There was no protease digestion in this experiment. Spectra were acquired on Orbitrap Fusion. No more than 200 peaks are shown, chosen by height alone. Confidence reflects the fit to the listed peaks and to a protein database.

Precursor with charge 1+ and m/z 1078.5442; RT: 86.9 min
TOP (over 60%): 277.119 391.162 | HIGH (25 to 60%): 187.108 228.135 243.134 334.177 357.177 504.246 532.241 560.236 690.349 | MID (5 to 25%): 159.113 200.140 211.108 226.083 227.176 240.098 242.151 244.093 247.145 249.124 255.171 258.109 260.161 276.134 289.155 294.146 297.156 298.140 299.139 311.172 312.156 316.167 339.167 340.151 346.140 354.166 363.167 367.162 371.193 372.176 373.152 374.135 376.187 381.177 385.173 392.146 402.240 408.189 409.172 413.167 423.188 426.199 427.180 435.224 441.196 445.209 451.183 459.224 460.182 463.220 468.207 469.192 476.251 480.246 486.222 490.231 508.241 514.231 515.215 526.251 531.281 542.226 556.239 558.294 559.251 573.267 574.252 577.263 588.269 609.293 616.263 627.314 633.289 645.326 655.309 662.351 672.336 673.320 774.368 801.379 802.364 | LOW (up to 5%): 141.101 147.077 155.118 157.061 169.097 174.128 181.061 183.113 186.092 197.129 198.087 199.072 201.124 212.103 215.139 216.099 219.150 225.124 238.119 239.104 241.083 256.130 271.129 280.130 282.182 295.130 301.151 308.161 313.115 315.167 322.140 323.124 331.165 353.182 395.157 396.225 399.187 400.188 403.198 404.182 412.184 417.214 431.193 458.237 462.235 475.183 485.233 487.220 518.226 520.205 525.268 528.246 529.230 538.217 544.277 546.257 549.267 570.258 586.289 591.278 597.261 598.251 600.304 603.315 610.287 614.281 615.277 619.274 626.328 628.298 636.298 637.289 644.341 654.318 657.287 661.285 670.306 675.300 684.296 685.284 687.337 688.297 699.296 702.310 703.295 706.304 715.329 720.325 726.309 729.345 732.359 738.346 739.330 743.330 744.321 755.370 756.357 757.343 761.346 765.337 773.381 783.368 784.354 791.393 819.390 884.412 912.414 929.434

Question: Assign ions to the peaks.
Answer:
ion	m/z
y2 +QL	260.16
b2 +SV	187.11
b3 +F	334.18
b4 +E	463.22
b5 +N	577.26
b6 +L	690.35
b7 +E	819.39
y2-H2O	242.15
y3-H2O	371.19
b4-H2O	445.21
b5-H2O	559.25
b5-NH3	560.24
b6-H2O	672.34
b6-NH3	673.32
b7-H2O	801.38
b7-NH3	802.36
b8-H2O	929.43
a2	159.11
a4	435.22
a5	549.27
a6	662.35
a7	791.39
internal ENL-H2O	339.17
internal ENL	357.18
internal FEN-H2O	373.15
internal VFE	376.19
internal FEN	391.16
internal NLEQ	485.23
internal ENLE	486.22
internal VFEN	490.23
internal FENL	504.25

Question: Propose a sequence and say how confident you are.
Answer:
#1 SVFENLEQL (0.99)